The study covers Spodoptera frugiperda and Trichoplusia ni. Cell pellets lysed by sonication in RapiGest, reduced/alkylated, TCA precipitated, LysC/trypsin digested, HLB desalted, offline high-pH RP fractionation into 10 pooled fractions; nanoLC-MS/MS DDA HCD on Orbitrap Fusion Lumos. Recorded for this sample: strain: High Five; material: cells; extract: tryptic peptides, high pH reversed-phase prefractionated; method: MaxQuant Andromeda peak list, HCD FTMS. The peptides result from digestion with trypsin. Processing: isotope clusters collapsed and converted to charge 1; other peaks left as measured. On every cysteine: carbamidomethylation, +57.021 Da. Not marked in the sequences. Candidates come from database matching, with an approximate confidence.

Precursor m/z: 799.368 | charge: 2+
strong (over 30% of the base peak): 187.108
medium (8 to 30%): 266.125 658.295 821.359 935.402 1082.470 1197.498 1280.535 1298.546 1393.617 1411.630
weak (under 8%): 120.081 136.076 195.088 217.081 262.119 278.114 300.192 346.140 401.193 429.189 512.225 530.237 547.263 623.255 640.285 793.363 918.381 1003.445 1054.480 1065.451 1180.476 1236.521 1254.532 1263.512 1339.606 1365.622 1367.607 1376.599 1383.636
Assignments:
120.08: imm. F
136.08: imm. Y
187.11: y2
195.09: b2
217.08: int(DT)
262.12: int(NF)
266.13: b3
278.11: int(YN)
300.19: y3
401.19: a4
429.19: b4
512.23: b5-H2O
530.24: b5
640.29: b6-H2O
658.30: b6
793.36: a7
821.36: b7
918.38: b8-NH3
935.40: b8
1054.48: a9
1065.45: b9-NH3
1082.47: b9
1180.48: b10-NH3
1197.50: b10
1280.54: b11-H2O
1298.55: b11
1383.64: a12
1393.62: b12-H2O
1411.63: b12
Interpretation: GHAYTQYNFDTLPA (99%)
Chemical formula: C73H100N18O23; Theoretical neutral mass: 1596.7209 Da; Bonds covered: 11 of 13; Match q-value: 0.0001; From protein: NPC intracellular cholesterol transporter 1 isoform X1 (LOC113497190, A0A7E5VWB4); Taxon: Trichoplusia ni